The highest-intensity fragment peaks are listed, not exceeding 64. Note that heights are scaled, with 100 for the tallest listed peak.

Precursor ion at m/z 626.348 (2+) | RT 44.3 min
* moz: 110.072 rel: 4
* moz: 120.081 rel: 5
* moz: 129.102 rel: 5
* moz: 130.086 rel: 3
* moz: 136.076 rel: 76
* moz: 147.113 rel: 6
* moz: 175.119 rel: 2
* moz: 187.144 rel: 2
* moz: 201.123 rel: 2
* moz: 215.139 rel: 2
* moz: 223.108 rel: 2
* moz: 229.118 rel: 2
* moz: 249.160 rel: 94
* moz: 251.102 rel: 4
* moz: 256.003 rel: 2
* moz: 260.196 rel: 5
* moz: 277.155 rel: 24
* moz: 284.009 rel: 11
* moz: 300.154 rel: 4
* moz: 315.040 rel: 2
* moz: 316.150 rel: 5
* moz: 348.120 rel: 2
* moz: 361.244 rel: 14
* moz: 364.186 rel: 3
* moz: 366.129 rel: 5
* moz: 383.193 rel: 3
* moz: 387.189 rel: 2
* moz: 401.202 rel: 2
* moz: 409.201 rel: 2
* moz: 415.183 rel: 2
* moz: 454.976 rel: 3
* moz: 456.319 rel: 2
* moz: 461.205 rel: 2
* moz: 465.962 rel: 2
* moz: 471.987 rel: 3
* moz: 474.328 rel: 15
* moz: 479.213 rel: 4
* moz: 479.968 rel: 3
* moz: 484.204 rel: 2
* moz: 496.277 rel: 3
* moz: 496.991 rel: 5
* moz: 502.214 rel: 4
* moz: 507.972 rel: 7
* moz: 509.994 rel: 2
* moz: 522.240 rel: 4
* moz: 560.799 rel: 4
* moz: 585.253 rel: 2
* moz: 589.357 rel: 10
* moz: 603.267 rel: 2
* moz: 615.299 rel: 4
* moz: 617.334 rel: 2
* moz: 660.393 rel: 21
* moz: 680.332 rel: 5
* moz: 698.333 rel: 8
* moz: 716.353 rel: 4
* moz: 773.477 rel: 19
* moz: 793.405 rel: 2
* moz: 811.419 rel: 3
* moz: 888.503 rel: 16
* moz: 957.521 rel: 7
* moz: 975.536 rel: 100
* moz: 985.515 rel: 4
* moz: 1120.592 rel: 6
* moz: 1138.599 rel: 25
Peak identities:
- 147.113: y1
- 260.196: y2
- 361.244: y3
- 474.328: y4
- 589.357: y5
- 660.393: y6
- 773.477: y7
- 888.503: y8
- 975.536: y9
- 1138.599: y10
- 277.155: b2
- 364.186: b3
- 479.213: b4
- 129.102: y1-H2O
- 130.086: y1-NH3
- 456.319: y4-H2O
- 957.521: y9-H2O
- 1120.592: y10-H2O
- 560.799: y10-H2O^2
- 461.205: b4-H2O
- 249.160: a2
- 617.334: prec-H2O^2
- 187.144: internal LT-CO
- 201.123: internal DL-CO
- 215.139: internal LT
- 223.108: internal YS-CO
- 229.118: internal DL
- 251.102: internal YS
- 300.154: internal DLA
- 316.150: internal SDL
- 348.120: internal YSD-H2O
- 366.129: internal YSD
- 387.189: internal SDLA
- 401.202: internal ADLT
- 415.183: internal DLAD
- 136.076: imm. Y
Match: IYSDLADLTLK - 0.99
Theoretical neutral mass: 1250.6758 Da | Intensity explained: 83% | Bonds covered: 10 of 10 | Species: Homo sapiens | Neutral mass: 1250.681 Da

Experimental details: The sample analysed here came from Homo sapiens. For these spectra the fragmentation method was HCD.